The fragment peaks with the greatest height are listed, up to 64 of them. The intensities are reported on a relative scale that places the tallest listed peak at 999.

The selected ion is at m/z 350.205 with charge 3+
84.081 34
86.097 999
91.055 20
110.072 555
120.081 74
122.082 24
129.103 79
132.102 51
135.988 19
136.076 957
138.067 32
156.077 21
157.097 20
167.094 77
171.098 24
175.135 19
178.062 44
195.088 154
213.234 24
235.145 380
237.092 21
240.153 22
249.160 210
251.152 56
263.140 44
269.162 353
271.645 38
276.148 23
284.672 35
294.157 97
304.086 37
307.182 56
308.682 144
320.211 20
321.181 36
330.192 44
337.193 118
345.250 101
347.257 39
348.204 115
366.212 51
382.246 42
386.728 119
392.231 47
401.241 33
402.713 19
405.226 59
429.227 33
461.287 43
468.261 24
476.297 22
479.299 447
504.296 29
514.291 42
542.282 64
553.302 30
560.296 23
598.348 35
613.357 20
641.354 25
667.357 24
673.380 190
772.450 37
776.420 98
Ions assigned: [(132.102, "y_1 +L"), (269.162, "y_2 +H"), (382.246, "y_3 +L"), (479.299, "y_4 +P"), (240.153, "y_4²⁺"), (308.682, "y_5²⁺ +H"), (673.380, "y_6 +G"), (337.193, "y_6²⁺"), (772.450, "y_7 +V"), (386.728, "y_7²⁺"), (468.261, "y_8²⁺ +Y"), (667.357, "b_6"), (251.152, "y_2-H2O"), (461.287, "y_4-H2O"), (249.160, "a_2"), (129.103, "int VG-CO"), (157.097, "int VG"), (167.094, "int GH-CO"), (195.088, "int GH"), (235.145, "int YV-CO"), (263.140, "int YV"), (294.157, "int VGH"), (348.204, "int HPL"), (405.226, "int GHPL"), (86.097, "imm. L/I"), (110.072, "imm. H"), (136.076, "imm. Y")]
Top hit: LYVGHPLHL
Est. probability: 0.99
Explained intensity: 80%
Backbone bonds with an ion: 8 of 8
Protein: Membrane-bound transcription factor site-2 protease (MBTPS2, O43462)
Residues: 409-417
Observed mass: 1047.593 Da

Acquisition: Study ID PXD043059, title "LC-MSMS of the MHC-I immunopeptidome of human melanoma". This sample is of Homo sapiens origin. The peptides under study were measured in the absence of a protease digestion step. Spectra were acquired on orbitrap.